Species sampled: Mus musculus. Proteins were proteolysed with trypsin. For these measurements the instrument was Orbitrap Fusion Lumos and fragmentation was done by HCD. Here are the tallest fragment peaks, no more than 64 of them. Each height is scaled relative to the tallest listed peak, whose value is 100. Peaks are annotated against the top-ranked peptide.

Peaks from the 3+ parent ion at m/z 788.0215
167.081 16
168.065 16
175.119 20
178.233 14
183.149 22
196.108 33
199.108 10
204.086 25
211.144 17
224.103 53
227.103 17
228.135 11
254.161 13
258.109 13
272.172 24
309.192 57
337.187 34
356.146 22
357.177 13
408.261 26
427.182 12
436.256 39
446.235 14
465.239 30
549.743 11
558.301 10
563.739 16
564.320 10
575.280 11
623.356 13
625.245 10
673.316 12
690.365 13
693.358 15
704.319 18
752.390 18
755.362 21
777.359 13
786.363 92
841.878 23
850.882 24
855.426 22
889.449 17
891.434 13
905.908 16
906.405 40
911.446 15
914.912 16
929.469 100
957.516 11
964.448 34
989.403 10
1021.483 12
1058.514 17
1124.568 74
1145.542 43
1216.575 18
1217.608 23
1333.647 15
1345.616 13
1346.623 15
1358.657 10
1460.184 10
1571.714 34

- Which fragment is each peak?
  175.119: y1 +R, 272.172: y2 +P, 446.235: y4 +SS, 575.280: y5 +E, 704.319: y6 +E, 929.469: y8 +PK, 465.239: y8(2+), 1058.514: y9 +E, 1145.542: y10 +S, 1216.575: y11 +A, 1345.616: y12 +E, 673.316: y12(2+), 1571.714: y14 +PE, 786.363: y14(2+), 850.882: y15(2+) +E, 914.912: y16(2+) +Q, 964.448: y17(2+) +V, 254.161: y2-H2O, 911.446: y8-H2O, 777.359: y14-H2O(2+), 841.878: y15-H2O(2+), 905.908: y16-H2O(2+), 906.405: y16-NH3(2+), 224.103: b3-H3PO4, 337.187: b4-H3PO4, 436.256: b5-H3PO4, 564.320: b6-H3PO4, 693.358: b7-H3PO4, 755.362: prec-H3PO4(3+), 183.149: int(PI-CO), 199.108: int(EP-CO), 211.144: int(PI), 227.103: int(EP), 228.135: int(VQ), 258.109: int(QE), 356.146: int(EPE), 357.177: int(VQE), 427.182: int(PEEA), 1346.623: y12+i

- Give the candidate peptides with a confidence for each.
  GS(+79.97)PIVQEPEEASEPKEESSPR
Posterior probability: 99%

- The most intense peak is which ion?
  m/z 929.469 corresponds to y8, i.e. the last 8 residues (PKEESSPR), charge 1+.

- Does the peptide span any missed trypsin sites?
  1, on the C-terminal side of K15.